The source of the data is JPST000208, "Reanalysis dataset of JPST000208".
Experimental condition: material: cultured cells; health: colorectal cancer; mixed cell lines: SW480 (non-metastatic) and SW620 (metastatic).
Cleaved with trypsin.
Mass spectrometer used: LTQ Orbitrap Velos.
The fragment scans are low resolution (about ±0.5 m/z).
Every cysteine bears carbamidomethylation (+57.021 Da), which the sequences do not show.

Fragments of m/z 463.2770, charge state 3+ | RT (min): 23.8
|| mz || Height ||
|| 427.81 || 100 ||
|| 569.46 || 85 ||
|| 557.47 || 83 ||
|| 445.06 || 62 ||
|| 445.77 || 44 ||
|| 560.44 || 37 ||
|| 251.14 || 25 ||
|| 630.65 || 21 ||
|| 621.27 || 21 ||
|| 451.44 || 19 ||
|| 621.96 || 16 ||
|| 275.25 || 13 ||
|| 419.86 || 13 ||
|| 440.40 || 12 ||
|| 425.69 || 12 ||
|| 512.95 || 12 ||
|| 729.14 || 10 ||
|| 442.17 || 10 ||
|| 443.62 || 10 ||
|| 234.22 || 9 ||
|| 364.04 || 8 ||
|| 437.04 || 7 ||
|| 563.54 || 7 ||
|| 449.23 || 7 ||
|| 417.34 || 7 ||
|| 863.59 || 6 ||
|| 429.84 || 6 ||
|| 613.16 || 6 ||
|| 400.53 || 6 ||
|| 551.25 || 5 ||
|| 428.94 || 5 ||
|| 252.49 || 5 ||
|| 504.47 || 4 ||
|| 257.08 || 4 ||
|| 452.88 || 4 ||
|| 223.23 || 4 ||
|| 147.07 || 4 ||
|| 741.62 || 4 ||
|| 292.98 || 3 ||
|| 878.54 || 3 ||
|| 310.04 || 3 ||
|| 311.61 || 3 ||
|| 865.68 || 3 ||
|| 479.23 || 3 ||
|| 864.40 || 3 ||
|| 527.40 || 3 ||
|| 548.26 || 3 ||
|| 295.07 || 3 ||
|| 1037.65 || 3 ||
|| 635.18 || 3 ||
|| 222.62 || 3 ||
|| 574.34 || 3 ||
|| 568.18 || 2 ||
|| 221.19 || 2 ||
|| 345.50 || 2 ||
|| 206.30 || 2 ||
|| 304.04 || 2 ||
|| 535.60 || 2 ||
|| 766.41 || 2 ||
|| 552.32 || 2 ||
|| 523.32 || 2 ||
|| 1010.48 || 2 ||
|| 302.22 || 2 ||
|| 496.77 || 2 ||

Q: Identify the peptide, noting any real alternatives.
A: IHIHIDRIDKK - almost certain

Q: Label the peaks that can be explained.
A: 147.07 -> y1, 251.14 -> b2 or b4++, 257.08 -> y2-H2O, 275.25 -> y2, 364.04 -> b3, 419.86 -> y10-H2O+++ or y10-NH3+++, 425.69 -> y10+++, 443.62 -> b7++, 512.95 -> y8++, 557.47 -> b9++, 560.44 -> y9-H2O++, 569.46 -> y9++, 621.27 -> b10++, 729.14 -> b6